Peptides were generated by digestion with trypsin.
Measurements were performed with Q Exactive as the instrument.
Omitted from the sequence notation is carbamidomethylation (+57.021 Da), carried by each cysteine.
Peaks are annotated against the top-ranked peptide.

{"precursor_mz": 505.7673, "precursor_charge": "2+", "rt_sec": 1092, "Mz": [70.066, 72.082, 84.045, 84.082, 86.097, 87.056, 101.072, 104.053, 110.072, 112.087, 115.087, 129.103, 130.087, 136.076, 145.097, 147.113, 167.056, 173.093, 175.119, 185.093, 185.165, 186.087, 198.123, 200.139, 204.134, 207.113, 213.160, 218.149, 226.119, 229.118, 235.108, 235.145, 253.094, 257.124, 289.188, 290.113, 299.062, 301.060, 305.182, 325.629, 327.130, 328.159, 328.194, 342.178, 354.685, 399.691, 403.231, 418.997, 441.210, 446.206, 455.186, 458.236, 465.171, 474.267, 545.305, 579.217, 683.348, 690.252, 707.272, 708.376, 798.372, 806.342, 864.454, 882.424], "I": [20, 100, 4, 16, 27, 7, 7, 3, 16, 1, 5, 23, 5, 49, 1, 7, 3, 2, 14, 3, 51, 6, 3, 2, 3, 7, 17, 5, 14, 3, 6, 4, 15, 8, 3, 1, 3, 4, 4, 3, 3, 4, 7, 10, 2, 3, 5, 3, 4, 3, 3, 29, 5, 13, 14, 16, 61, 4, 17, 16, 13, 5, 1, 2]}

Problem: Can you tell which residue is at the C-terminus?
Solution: R, that is, arginine.

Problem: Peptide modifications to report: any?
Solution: No reportable modification.

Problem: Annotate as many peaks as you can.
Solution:
m/z 175.119: y1 +R
m/z 458.236: y4 +PGE
m/z 683.348: y6 +PQ
m/z 342.178: y6++
m/z 798.372: y7 +D
m/z 399.691: y7++
m/z 213.160: b2 +VL
m/z 441.210: y4-NH3
m/z 185.165: a2
m/z 198.123: internal-PQ-CO
m/z 226.119: internal-PQ
m/z 229.118: internal-LD
m/z 70.066: immonium P
m/z 72.082: immonium V
m/z 84.045: immonium E-H2O
m/z 86.097: immonium L/I
m/z 101.072: immonium Q
m/z 112.087: immonium R-NH3

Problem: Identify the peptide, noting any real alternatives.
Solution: VLDPQPGER
Reliability: firm
Close rivals: n/a
Probable co-eluting peptide: HDPDNAGVYAANAAK [z=3] - y1 147.113, y2 218.149, b2 253.094, y3 289.188, y4 403.231, b4 465.171, y5 474.267, y6 545.305, b5 579.217, b7 707.272, b8 806.342, y9 864.454